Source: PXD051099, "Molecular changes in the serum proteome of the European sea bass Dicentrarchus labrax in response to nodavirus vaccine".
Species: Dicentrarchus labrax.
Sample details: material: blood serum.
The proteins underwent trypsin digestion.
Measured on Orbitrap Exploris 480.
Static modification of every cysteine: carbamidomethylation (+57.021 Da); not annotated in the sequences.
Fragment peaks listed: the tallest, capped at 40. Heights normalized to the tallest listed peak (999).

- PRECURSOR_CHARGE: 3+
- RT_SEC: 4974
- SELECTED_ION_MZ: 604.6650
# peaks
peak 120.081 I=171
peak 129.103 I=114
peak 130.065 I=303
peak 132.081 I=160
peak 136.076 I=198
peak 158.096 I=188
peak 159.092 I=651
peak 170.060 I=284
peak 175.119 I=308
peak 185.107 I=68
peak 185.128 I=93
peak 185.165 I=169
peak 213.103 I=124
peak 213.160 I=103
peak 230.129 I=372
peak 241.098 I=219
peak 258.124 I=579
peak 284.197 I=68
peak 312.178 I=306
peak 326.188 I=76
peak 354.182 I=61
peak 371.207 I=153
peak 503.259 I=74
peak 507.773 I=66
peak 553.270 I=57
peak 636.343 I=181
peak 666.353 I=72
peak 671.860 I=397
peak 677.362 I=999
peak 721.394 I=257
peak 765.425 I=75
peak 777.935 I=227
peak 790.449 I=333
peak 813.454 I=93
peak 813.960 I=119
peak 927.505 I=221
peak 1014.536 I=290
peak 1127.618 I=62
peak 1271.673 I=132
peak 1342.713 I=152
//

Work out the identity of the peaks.
175.119,y(1)
677.362,y(5)
790.449,y(6)
927.505,y(7)
1014.536,y(8)
507.773,y(8)^2
1127.618,y(9)
1271.673,y(11)
636.343,y(11)^2
1342.713,y(12)
671.860,y(12)^2
721.394,y(13)^2
777.935,y(14)^2
813.454,y(15)^2
258.124,b(2)
371.207,b(3)
230.129,a(2)
185.128,int AL
185.165,int LV-CO
213.160,int LV
284.197,int ALV
136.076,Imm-Y
159.092,Imm-W
813.960,y(15)^2 iso1

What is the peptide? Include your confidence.
WALVAGSLSHLPYLER 0.99

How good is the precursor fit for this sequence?
The error is +0.1 ppm relative to the theoretical m/z of 604.6649.